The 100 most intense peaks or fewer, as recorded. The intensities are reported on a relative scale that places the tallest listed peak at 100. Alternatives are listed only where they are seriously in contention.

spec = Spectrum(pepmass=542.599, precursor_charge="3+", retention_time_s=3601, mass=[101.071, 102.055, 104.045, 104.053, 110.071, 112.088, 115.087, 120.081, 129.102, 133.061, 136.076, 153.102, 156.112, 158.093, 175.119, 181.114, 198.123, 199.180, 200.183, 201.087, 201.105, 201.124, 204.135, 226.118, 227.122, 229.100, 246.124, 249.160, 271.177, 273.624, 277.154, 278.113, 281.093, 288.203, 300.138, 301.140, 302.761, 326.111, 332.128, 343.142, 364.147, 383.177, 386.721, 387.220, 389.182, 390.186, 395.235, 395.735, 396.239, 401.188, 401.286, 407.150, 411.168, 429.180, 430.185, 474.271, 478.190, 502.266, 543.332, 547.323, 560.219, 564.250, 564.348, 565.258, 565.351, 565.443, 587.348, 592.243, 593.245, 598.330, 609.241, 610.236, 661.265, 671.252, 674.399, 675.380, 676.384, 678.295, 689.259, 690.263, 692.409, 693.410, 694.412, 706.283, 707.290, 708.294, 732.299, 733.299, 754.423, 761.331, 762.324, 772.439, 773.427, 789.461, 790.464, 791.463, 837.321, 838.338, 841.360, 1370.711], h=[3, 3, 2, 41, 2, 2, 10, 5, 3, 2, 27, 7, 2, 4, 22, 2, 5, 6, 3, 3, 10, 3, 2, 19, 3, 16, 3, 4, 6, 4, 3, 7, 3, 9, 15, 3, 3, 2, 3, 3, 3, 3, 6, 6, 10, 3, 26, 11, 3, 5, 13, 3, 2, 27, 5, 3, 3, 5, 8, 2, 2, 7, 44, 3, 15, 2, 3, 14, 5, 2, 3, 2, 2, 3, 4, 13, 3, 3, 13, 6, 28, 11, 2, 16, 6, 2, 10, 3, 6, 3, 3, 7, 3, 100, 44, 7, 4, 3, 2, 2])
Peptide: PMAEYNMPQYILR [99%]
Mods: none
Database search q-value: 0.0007
Termini: one end was not made by the enzyme
Identified fragments: immonium Q = 101.071 | immonium E = 102.055 | immonium M = 104.053 | immonium R-NH3 = 112.088 | immonium Y = 136.076 | y1-NH3 = 158.093 | y1 = 175.119 | internal PQ-CO = 198.123 | internal AE = 201.087 | a2 = 201.105 | internal PQ = 226.118 | internal PQ+i = 227.122 | b2 = 229.100 | internal YI-CO = 249.160 | y2-NH3 = 271.177 | internal YI = 277.154 | internal YN = 278.113 | y2 = 288.203 | b3 = 300.138 | b3+i = 301.140 | internal MAE = 332.128 | internal NMP = 343.142 | internal AEY = 364.147 | y6-NH3²⁺ = 386.721 | internal PQY = 389.182 | internal PQY+i = 390.186 | y6²⁺ = 395.235 | y6²⁺+i = 395.735 | y6²⁺+2i = 396.239 | a4 = 401.188 | y3 = 401.286 | b4-H2O = 411.168 | b4 = 429.180 | b4+i = 430.185 | internal AEYN = 478.190 | internal PQYI = 502.266 | y4-NH3 = 547.323 | a5 = 564.250 | y4 = 564.348 | a5+i = 565.258 | y4+i = 565.351 | b5 = 592.243 | b5+i = 593.245 | y5-NH3 = 675.380 | y5-NH3+i = 676.384 | a6 = 678.295 | b6-NH3 = 689.259 | b6-NH3+i = 690.263 | y5 = 692.409 | y5+i = 693.410 | y5+2i = 694.412 | b6 = 706.283 | b6+i = 707.290 | b6+2i = 708.294 | y6-NH3 = 772.439 | y6 = 789.461 | y6+i = 790.464 | y6+2i = 791.463 | b7 = 837.321

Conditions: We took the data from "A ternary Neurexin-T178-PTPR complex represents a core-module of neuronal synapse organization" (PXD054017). The study's record names Mus musculus and Rattus norvegicus. Experimental condition: genotype: T178B knockdown (shRNA); treatment: affinity purification with anti-PTPRS; method: Q Exactive HF-X, HCD top25. Cleaved with trypsin.